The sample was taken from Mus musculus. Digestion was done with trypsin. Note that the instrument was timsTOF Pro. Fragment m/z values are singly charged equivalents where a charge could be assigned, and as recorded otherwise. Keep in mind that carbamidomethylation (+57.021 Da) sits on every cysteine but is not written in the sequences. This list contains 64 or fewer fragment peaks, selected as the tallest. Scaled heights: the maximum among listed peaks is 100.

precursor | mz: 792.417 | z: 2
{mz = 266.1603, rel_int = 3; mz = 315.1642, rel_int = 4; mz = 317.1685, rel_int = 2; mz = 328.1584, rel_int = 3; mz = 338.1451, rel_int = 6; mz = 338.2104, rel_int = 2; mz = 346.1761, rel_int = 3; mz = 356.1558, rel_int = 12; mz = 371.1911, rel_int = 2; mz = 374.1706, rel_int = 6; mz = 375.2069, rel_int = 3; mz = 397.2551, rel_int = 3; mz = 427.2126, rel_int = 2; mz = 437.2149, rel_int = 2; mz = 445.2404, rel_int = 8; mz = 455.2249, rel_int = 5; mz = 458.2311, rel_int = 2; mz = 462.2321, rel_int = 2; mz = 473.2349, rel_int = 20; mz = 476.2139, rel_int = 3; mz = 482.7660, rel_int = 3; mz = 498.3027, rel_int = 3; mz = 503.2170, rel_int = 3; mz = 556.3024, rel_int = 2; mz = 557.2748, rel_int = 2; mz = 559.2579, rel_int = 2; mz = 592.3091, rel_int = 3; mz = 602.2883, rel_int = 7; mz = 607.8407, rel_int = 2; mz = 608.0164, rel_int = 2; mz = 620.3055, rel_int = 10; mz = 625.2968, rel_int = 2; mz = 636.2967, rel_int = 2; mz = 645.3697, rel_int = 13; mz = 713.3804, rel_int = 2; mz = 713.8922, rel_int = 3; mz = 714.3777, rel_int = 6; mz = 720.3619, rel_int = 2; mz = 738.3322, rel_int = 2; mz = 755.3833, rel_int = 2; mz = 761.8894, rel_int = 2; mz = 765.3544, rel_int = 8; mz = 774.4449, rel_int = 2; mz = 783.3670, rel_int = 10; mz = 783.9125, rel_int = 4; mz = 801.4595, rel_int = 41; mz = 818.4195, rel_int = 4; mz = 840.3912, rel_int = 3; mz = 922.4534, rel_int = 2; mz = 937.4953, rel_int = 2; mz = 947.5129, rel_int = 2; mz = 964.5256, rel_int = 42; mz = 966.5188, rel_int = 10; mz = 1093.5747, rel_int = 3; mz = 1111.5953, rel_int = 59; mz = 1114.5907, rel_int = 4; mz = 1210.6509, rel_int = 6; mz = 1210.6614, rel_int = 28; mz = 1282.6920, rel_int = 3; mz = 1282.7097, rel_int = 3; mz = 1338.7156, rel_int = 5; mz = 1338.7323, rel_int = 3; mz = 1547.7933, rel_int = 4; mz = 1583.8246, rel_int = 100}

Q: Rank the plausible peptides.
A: GTSGAVFYGVFTLHK
Conf.: 0.99
Other possibilities: none

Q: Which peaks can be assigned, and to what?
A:
397.2551	y3
498.3027	y4
645.3697	y5
801.4595	y7
964.5256	y8
482.7660	y8^2+
1111.5953	y9
556.3024	y9^2+
1210.6614	y10
1338.7156	y12
713.3804	y13^2+
374.1706	b5
473.2349	b6
620.3055	b7
783.3670	b8
840.3912	b9
266.1603	y2-H2O
1093.5747	y9-H2O
755.3833	y14-NH3^2+
356.1558	b5-H2O
455.2249	b6-H2O
602.2883	b7-H2O
765.3544	b8-H2O
445.2404	a6
592.3091	a7
1583.8246	precursor
315.1642	internal SGAV

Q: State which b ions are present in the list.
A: b5, b6, b7, b8 and b9.